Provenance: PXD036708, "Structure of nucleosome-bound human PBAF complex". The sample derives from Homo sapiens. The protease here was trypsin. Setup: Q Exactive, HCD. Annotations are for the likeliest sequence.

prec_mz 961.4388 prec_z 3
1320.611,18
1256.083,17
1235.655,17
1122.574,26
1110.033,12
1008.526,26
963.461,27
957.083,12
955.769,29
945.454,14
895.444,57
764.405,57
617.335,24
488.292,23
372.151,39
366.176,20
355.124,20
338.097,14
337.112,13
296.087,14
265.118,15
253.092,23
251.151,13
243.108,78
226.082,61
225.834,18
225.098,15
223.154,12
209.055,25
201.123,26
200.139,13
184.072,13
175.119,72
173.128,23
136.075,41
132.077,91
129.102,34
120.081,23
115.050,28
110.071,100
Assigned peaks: 175.119 = y1 +R, 488.292 = y4 +NAK, 617.335 = y5 +E, 764.405 = y6 +F, 895.444 = y7 +M, 1008.526 = y8 +L, 1122.574 = y9 +N, 1235.655 = y10 +L, 945.454 = y15(2+), 1110.033 = y18(2+) +TLD, 1256.083 = y20(2+) +YE, 1320.611 = y21(2+) +E, 243.108 = b2 +NQ, 372.151 = b3 +E, 225.098 = b2-H2O, 226.082 = b2-NH3, 355.124 = b3-NH3, 955.769 = precursor-NH3(3+), 200.139 = internal-AK, 223.154 = internal-HL-CO, 251.151 = internal-HL, 253.092 = internal-DH, 366.176 = internal-LDH, 110.071 = H immonium, 120.081 = F immonium, 136.075 = Y immonium
Hits:
1. NQEYETLDHLEC(+57.02)DLNLMFENAKR [high]
Monoisotopic mass: 2881.3011 Da
Error: -2.3 ppm
Bonds covered: 12 of 22
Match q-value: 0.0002